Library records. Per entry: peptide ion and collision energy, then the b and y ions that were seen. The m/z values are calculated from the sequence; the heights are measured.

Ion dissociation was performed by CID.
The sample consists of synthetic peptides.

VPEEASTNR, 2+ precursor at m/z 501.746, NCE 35
175.119 (rel. int. 1) (y1)
197.128 (rel. int. 2) (b2)
239.124 (rel. int. 1) (y4 2+)
274.643 (rel. int. 1) (y5 2+)
289.162 (rel. int. 1) (y2)
326.171 (rel. int. 2) (b3)
339.164 (rel. int. 1) (y6 2+)
390.210 (rel. int. 3) (y3)
403.686 (rel. int. 1) (y7 2+)
452.212 (rel. int. 100) (y8 2+)
455.214 (rel. int. 3) (b4)
477.242 (rel. int. 6) (y4)
526.251 (rel. int. 2) (b5)
548.279 (rel. int. 7) (y5)
613.283 (rel. int. 1) (b6)
677.321 (rel. int. 7) (y6)
714.330 (rel. int. 1) (b7)
806.364 (rel. int. 12) (y7)
828.373 (rel. int. 1) (b8)
903.417 (rel. int. 3) (y8)

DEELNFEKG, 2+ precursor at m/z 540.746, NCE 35
204.134 (rel. int. 20) (y2)
245.077 (rel. int. 53) (b2)
333.177 (rel. int. 14) (y3)
354.190 (rel. int. 1) (y6 2+)
374.119 (rel. int. 43) (b3)
418.711 (rel. int. 4) (y7 2+)
480.245 (rel. int. 33) (y4)
483.232 (rel. int. 4) (y8 2+)
487.203 (rel. int. 39) (b4)
503.230 (rel. int. 31) (b8 2+)
594.288 (rel. int. 65) (y5)
601.246 (rel. int. 28) (b5)
707.372 (rel. int. 59) (y6)
748.315 (rel. int. 16) (b6)
836.415 (rel. int. 100) (y7)
877.357 (rel. int. 54) (b7)
1005.452 (rel. int. 1) (b8)

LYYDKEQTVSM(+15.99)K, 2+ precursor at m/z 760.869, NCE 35
277.155 (rel. int. 18) (b2)
294.148 (rel. int. 5) (y2)
355.181 (rel. int. 2) (y6 2+)
381.180 (rel. int. 32) (y3)
419.702 (rel. int. 1) (y7 2+)
440.218 (rel. int. 6) (b3)
480.249 (rel. int. 8) (y4)
483.750 (rel. int. 7) (y8 2+)
521.248 (rel. int. 1) (b8 2+)
541.263 (rel. int. 7) (y9 2+)
555.245 (rel. int. 17) (b4)
581.296 (rel. int. 21) (y5)
614.298 (rel. int. 9) (b10 2+)
622.795 (rel. int. 100) (y10 2+)
683.340 (rel. int. 9) (b5)
687.816 (rel. int. 3) (b11 2+)
704.327 (rel. int. 30) (y11 2+)
709.355 (rel. int. 19) (y6)
812.383 (rel. int. 18) (b6)
838.398 (rel. int. 36) (y7)
940.441 (rel. int. 15) (b7)
966.492 (rel. int. 29) (y8)
1041.489 (rel. int. 7) (b8)
1081.519 (rel. int. 31) (y9)
1140.557 (rel. int. 35) (b9)
1227.589 (rel. int. 10) (b10)
1244.583 (rel. int. 21) (y10)
1374.625 (rel. int. 6) (b11)
1407.646 (rel. int. 1) (y11)

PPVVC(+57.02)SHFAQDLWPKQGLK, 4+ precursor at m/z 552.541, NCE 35
159.113 (rel. int. 4) (y3 2+)
191.795 (rel. int. 1) (y5 3+)
195.113 (rel. int. 1) (b2)
223.142 (rel. int. 1) (y4 2+)
224.146 (rel. int. 1) (y6 3+)
260.197 (rel. int. 3) (y2)
286.173 (rel. int. 1) (y7 3+)
294.181 (rel. int. 2) (b3)
317.218 (rel. int. 4) (y3)
335.716 (rel. int. 23) (y6 2+)
362.210 (rel. int. 1) (y9 3+)
389.189 (rel. int. 10) (b7 2+)
393.250 (rel. int. 4) (b4)
404.896 (rel. int. 2) (y10 3+)
428.756 (rel. int. 13) (y7 2+)
445.277 (rel. int. 9) (y4)
462.723 (rel. int. 12) (b8 2+)
477.598 (rel. int. 9) (y12 3+)
485.298 (rel. int. 59) (y8 2+)
498.242 (rel. int. 7) (b9 2+)
523.284 (rel. int. 7) (y13 3+)
552.295 (rel. int. 1) (y14 3+)
562.271 (rel. int. 6) (b10 2+)
573.372 (rel. int. 5) (y5)
588.296 (rel. int. 5) (b15 3+)
619.785 (rel. int. 100) (b11 2+)
638.661 (rel. int. 15) (y16 3+)
640.312 (rel. int. 6) (b6)
642.359 (rel. int. 23) (y11 2+)
649.989 (rel. int. 6) (b17 3+)
670.425 (rel. int. 64) (y6)
671.684 (rel. int. 19) (y17 3+)
676.327 (rel. int. 34) (b12 2+)
687.684 (rel. int. 5) (b18 3+)
704.035 (rel. int. 77) (y18 3+)
715.893 (rel. int. 13) (y12 2+)
769.366 (rel. int. 6) (b13 2+)
777.371 (rel. int. 5) (b7)
817.893 (rel. int. 5) (b14 2+)
827.939 (rel. int. 3) (y14 2+)
856.504 (rel. int. 3) (y7)
924.440 (rel. int. 1) (b8)
957.488 (rel. int. 12) (y16 2+)
974.480 (rel. int. 1) (b17 2+)
995.477 (rel. int. 1) (b9)
1084.615 (rel. int. 1) (y9)
1123.535 (rel. int. 1) (b10)

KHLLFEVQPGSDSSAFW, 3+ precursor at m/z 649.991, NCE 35
190.126 (rel. int. 1) (b3 2+)
205.097 (rel. int. 10) (y1)
266.161 (rel. int. 1) (b2)
320.202 (rel. int. 1) (b5 2+)
352.166 (rel. int. 11) (y2)
379.245 (rel. int. 1) (b3)
384.724 (rel. int. 1) (b6 2+)
423.203 (rel. int. 1) (y3)
434.258 (rel. int. 3) (b7 2+)
492.329 (rel. int. 1) (b4)
498.287 (rel. int. 20) (b8 2+)
510.235 (rel. int. 1) (y4)
546.814 (rel. int. 1) (b9 2+)
597.267 (rel. int. 1) (y5)
618.840 (rel. int. 1) (b11 2+)
639.398 (rel. int. 1) (b5)
676.354 (rel. int. 1) (b12 2+)
712.294 (rel. int. 1) (y6)
719.870 (rel. int. 1) (b13 2+)
763.386 (rel. int. 3) (b14 2+)
768.440 (rel. int. 1) (b6)
798.904 (rel. int. 52) (b15 2+)
799.326 (rel. int. 52) (y7)
856.347 (rel. int. 1) (y8)
867.509 (rel. int. 1) (b7)
872.439 (rel. int. 100) (b16 2+)
910.436 (rel. int. 1) (y16 2+)
953.400 (rel. int. 8) (y9)
995.567 (rel. int. 1) (b8)
1081.458 (rel. int. 1) (y10)
1149.641 (rel. int. 1) (b10)
1180.527 (rel. int. 1) (y11)
1309.570 (rel. int. 1) (y12)
1351.700 (rel. int. 1) (b12)

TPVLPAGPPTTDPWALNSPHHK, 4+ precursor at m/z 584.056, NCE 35
173.433 (rel. int. 1) (y4 3+)
199.108 (rel. int. 1) (b2)
211.119 (rel. int. 1) (y3 2+)
240.458 (rel. int. 1) (y6 3+)
278.152 (rel. int. 1) (y7 3+)
284.172 (rel. int. 1) (y2)
298.176 (rel. int. 1) (b3)
301.831 (rel. int. 1) (y8 3+)
303.161 (rel. int. 1) (y5 2+)
360.183 (rel. int. 1) (y6 2+)
396.209 (rel. int. 1) (y10 3+)
411.260 (rel. int. 9) (b4)
416.725 (rel. int. 1) (y7 2+)
421.231 (rel. int. 1) (y3)
434.551 (rel. int. 1) (y11 3+)
452.243 (rel. int. 1) (y8 2+)
468.234 (rel. int. 1) (y12 3+)
508.313 (rel. int. 3) (b5)
518.283 (rel. int. 1) (y4)
534.267 (rel. int. 4) (y14 3+)
545.283 (rel. int. 1) (y9 2+)
566.618 (rel. int. 32) (y15 3+)
579.350 (rel. int. 1) (b6)
593.809 (rel. int. 5) (y10 2+)
605.315 (rel. int. 1) (y5)
609.304 (rel. int. 1) (y17 3+)
636.372 (rel. int. 82) (b7)
641.655 (rel. int. 3) (y18 3+)
651.323 (rel. int. 3) (y11 2+)
679.350 (rel. int. 1) (y19 3+)
701.847 (rel. int. 5) (y12 2+)
712.373 (rel. int. 1) (y20 3+)
719.358 (rel. int. 2) (y6)
729.704 (rel. int. 1) (b21 3+)
733.424 (rel. int. 2) (b8)
744.724 (rel. int. 1) (y21 3+)
752.371 (rel. int. 6) (y13 2+)
800.897 (rel. int. 100) (y14 2+)
830.477 (rel. int. 1) (b9)
832.442 (rel. int. 1) (y7)
849.423 (rel. int. 2) (y15 2+)
877.934 (rel. int. 1) (y16 2+)
903.480 (rel. int. 1) (y8)
913.453 (rel. int. 1) (y17 2+)
931.525 (rel. int. 1) (b10)
961.979 (rel. int. 1) (y18 2+)
1018.521 (rel. int. 1) (y19 2+)
1032.572 (rel. int. 1) (b11)
1147.599 (rel. int. 1) (b12)
1186.612 (rel. int. 1) (y10)
1244.652 (rel. int. 1) (b13)

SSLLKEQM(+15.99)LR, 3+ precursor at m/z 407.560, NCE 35
144.605 (rel. int. 1) (y2 2+)
175.071 (rel. int. 14) (b2)
175.119 (rel. int. 14) (y1)
218.123 (rel. int. 1) (y3 2+)
265.171 (rel. int. 1) (b5 2+)
282.152 (rel. int. 1) (y4 2+)
288.155 (rel. int. 4) (b3)
288.203 (rel. int. 4) (y2)
329.692 (rel. int. 1) (b6 2+)
401.239 (rel. int. 1) (b4)
410.721 (rel. int. 2) (y6 2+)
435.238 (rel. int. 2) (y3)
467.239 (rel. int. 49) (b8 2+)
467.263 (rel. int. 49) (y7 2+)
523.781 (rel. int. 100) (b9 2+)
523.805 (rel. int. 100) (y8 2+)
529.334 (rel. int. 1) (b5)
563.297 (rel. int. 3) (y4)
567.321 (rel. int. 8) (y9 2+)
658.377 (rel. int. 1) (b6)
692.340 (rel. int. 1) (y5)
786.436 (rel. int. 1) (b7)
820.435 (rel. int. 1) (y6)
933.471 (rel. int. 1) (b8)
933.519 (rel. int. 1) (y7)

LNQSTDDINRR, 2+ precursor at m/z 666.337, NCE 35
228.134 (rel. int. 8) (b2)
331.220 (rel. int. 3) (y2)
337.191 (rel. int. 21) (y5 2+)
356.193 (rel. int. 12) (b3)
394.704 (rel. int. 4) (y6 2+)
443.225 (rel. int. 6) (b4)
445.228 (rel. int. 9) (y7 2+)
445.263 (rel. int. 9) (y3)
488.744 (rel. int. 13) (y8 2+)
544.273 (rel. int. 31) (b5)
552.773 (rel. int. 18) (y9 2+)
558.347 (rel. int. 100) (y4)
579.281 (rel. int. 3) (b10 2+)
609.795 (rel. int. 21) (y10 2+)
659.299 (rel. int. 11) (b6)
673.374 (rel. int. 45) (y5)
774.326 (rel. int. 24) (b7)
788.401 (rel. int. 3) (y6)
887.411 (rel. int. 1) (b8)
889.449 (rel. int. 1) (y7)
976.481 (rel. int. 3) (y8)
1001.453 (rel. int. 1) (b9)
1104.539 (rel. int. 1) (y9)
1157.555 (rel. int. 19) (b10)